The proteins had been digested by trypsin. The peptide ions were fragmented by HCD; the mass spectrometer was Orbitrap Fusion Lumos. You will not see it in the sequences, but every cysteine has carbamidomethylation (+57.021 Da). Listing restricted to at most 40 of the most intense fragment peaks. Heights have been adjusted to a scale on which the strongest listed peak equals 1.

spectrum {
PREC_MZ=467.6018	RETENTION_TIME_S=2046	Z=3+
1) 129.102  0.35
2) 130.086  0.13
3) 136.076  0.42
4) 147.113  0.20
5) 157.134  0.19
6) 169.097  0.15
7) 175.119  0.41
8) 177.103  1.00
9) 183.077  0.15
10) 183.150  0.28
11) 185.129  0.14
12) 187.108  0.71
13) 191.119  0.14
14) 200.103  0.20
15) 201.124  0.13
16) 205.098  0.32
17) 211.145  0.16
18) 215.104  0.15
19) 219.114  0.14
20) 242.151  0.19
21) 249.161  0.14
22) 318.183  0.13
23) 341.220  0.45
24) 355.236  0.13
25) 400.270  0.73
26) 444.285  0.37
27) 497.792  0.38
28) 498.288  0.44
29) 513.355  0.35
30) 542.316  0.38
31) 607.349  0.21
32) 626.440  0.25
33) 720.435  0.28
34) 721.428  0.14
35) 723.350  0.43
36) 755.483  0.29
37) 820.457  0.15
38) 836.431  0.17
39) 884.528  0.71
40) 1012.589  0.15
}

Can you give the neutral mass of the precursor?
The calculation (m/z − 1.00728) × 3 returns 1399.784 Da.

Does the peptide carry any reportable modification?
No, none.

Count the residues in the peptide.
Number of residues: 12.

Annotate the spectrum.
mz,ion
175.119,y1 +R
400.270,y3 +PK
513.355,y4 +L
626.440,y5 +L
755.483,y6 +E
884.528,y7 +E
1012.589,y8 +Q
542.316,y9 2+ +A
205.098,b2 +GF
318.183,b3 +L
497.792,y8-H2O 2+
498.288,y8-NH3 2+
177.103,a2
157.134,internal LA-CO
183.150,internal LP-CO
185.129,internal LA
200.103,internal AQ
211.145,internal LP

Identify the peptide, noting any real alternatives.
GFLAQEELLPKR
Confidence: 0.99
Other possibilities: none found

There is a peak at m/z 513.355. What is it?
The peak at m/z 513.355 comes from y4, that is, the last 4 residues (LPKR), charge 1+.

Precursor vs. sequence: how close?
Theoretical m/z 467.6014; mass error +0.9 ppm.